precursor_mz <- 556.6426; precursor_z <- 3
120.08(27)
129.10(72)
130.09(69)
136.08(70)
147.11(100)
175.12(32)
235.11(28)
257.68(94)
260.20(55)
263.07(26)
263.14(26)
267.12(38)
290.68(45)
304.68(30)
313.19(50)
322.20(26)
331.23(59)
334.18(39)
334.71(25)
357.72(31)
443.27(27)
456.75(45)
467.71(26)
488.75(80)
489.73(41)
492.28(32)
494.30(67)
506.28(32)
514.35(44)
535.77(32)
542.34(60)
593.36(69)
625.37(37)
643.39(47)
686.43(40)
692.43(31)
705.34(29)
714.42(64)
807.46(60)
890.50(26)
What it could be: {"[Carbamidomethyl]-RKTVTAM[Oxidation]DVVYALK": "70%", "RK[Carbamidomethyl]TVTAM[Oxidation]DVVYALK": "5%"}
What each peak is, taking the likeliest candidate: y1 (147.11) | y2 (260.20) | y3 (331.23) | y4 (494.30) | y5 (593.36) | y6 (692.43) | y7 (807.46) | b3 (443.27) | b4 (542.34) | b5 (643.39) | b5²⁺ (322.20) | b6 (714.42) | b6²⁺ (357.72) | b8²⁺ (488.75) | y1-H2O (129.10) | y1-NH3 (130.09) | y8-CH4SO (890.50) | b5-H2O (625.37) | b5-H2O²⁺ (313.19) | a4 (514.35) | a6 (686.43) | internal-YA (235.11) | internal-M[Oxidation]D (263.07) | internal-VY (263.14) | internal-VYA (334.18) | imm. Y (136.08)

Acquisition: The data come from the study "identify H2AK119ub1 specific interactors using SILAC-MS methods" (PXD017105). Sample from Homo sapiens. Protein digestion was performed with trypsin. Spectra were acquired by HCD fragmentation; the instrument was Q Exactive.